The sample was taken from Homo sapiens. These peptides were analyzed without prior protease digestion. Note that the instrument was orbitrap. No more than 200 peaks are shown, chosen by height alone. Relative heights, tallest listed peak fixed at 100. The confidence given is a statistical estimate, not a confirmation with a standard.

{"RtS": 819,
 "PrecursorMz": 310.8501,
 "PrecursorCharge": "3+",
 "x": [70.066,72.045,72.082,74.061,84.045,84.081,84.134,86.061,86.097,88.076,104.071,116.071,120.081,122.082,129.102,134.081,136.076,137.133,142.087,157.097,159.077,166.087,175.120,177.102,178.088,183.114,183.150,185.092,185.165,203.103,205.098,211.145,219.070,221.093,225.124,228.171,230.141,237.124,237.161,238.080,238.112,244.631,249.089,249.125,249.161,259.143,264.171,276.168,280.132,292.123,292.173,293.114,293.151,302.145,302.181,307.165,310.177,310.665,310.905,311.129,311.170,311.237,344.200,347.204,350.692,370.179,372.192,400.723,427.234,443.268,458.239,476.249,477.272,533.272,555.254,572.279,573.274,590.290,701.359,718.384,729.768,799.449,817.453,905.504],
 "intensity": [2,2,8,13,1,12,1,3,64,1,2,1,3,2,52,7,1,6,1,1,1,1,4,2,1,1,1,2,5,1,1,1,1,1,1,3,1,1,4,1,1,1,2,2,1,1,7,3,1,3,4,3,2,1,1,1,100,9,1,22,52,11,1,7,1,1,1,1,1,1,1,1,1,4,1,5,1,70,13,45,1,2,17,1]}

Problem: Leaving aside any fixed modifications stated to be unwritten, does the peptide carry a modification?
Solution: No modifications to list.

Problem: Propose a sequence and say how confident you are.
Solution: IVKGGEATR [99%]

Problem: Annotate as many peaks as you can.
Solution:
y_1	175.12
y_2	276.17
y_3	347.20
y_4	476.25
y_5	533.27
y_6	590.29
y_7	718.38
y_8	817.45
y_2-NH3	259.14
y_4-H2O	458.24
y_6-H2O	572.28
y_6-NH3	573.27
y_7-NH3	701.36
y_7-H2O^2	350.69
y_8-H2O	799.45
y_8-NH3^2	400.72
a_2	185.17
internal VK	228.17
immonium V	72.08
immonium T	74.06
immonium E-H2O	84.05
immonium K-NH3	84.08
immonium L/I	86.10

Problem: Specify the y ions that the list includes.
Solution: y1, y2, y3, y4, y5, y6, y7 and y8.

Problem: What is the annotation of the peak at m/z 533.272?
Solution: m/z 533.272 is assigned as y_5, that is, the last 5 residues (GEATR), charge 1+.

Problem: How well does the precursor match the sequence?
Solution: Taking 310.8504 as the calculated m/z, the error equals -1.0 ppm.